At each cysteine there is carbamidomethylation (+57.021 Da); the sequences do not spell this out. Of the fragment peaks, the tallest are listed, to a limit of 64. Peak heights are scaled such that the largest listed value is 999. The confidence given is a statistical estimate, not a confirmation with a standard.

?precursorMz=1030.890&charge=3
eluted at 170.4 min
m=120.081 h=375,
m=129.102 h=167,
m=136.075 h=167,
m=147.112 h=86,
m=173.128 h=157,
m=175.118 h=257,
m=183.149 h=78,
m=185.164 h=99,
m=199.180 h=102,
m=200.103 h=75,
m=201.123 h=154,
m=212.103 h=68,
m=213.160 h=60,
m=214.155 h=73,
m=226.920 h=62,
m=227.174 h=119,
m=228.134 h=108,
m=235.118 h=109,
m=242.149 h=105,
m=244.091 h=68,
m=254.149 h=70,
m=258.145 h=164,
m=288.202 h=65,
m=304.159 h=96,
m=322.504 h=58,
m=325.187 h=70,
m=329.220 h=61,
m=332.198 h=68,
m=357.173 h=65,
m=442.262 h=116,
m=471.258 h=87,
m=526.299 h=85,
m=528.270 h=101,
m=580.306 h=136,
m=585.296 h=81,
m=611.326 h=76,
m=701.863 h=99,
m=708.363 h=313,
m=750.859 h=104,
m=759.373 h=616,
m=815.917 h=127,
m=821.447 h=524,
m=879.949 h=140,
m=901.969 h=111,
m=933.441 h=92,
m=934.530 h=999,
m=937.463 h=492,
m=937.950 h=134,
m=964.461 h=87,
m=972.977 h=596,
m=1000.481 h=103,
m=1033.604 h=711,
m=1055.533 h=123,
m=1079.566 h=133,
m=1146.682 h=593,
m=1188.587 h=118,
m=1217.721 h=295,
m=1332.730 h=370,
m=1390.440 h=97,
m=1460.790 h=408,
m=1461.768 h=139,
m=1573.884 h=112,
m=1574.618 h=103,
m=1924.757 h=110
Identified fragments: y1 (175.118), y2 (304.159), y4 (580.306), y5 (708.363), y6 (821.447), y7 (934.530), y8 (1033.604), y9 (1146.682), y10 (1217.721), y11 (1332.730), y12 (1460.790), y13 (1573.884), b2 (201.123), b3 (258.145), b5 (471.258), b10 (1055.533), b10²⁺ (528.270), b13²⁺ (701.863), b14²⁺ (759.373), b15²⁺ (815.917), b16²⁺ (879.949), b17²⁺ (937.463), b18²⁺ (972.977), b14-NH3²⁺ (750.859), b18-NH3²⁺ (964.461), a2 (173.128), int LV-CO (185.164), int IL-CO (199.180), int NP (212.103), int LV (213.160), int LQ-CO (214.155), int IL (227.174), int PH (235.118), int LQ (242.149), int QD (244.091), int DLQ (357.173), imm Y (136.075)
Call: SLGVNPHVNHLYADLQDALVILQLYER [90%]
Calculated mass: 3089.6298 Da
Share of listed intensity explained: 76%
Bond coverage: 17 of 26
Source protein: Plastin-3 (PLS3, P13797)
Location: 409-435
Taxon: Homo sapiens
Measured neutral mass: 3089.648 Da

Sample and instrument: The sample analysed here came from Homo sapiens. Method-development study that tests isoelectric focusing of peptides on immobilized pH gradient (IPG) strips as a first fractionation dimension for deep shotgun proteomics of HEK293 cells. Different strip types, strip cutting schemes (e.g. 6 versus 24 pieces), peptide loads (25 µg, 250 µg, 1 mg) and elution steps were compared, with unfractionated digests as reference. Conditions of this sample: run type: fraction series; strain: HEK293; material: cells; dose: 1 mg peptide; fraction: 03. Method used for fragmentation: HCD.